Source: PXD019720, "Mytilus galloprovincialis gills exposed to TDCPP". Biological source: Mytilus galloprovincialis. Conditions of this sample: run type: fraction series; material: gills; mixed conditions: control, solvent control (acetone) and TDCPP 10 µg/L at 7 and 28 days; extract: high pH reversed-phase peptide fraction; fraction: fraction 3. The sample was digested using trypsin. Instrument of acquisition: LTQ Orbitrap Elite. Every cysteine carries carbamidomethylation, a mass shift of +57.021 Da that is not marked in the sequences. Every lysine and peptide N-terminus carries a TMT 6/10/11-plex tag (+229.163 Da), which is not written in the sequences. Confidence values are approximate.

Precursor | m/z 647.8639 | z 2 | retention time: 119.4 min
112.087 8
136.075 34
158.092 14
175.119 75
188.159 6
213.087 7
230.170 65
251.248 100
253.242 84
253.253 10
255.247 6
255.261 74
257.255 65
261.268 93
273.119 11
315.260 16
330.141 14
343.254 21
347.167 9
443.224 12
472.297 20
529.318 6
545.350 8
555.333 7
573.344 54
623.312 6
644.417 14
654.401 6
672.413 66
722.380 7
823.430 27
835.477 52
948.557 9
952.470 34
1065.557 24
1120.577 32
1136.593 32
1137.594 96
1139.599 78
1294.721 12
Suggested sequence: LETVYLGDR (confident, 99%)
Modifications: only the fixed ones | Formula: C55[13C]4H96N13[15N]O18 | Calculated mass: 1293.7132 Da | Precursor mass error: +0.1 ppm | Share of listed intensity explained: 46% | Bonds covered: 7 of 8 | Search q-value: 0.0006 | Neutral mass: 1293.713 Da | Order taken from the database: G7-D8
Peaks accounted for: immonium R-NH3 at 112.09 | immonium Y at 136.08 | y1-NH3 at 158.09 | y1 at 175.12 | tag ion at 230.17 | y2-NH3 at 273.12 | a1 at 315.26 | y3-NH3 at 330.14 | b1 at 343.25 | y3 at 347.17 | y4-NH3 at 443.22 | b2 at 472.30 | a3 at 545.35 | b3-H2O at 555.33 | b3 at 573.34 | y5 at 623.31 | a4 at 644.42 | b4-H2O at 654.40 | b4 at 672.41 | y6 at 722.38 | y7 at 823.43 | b5 at 835.48 | b6 at 948.56 | y8 at 952.47 | precursor at 1294.72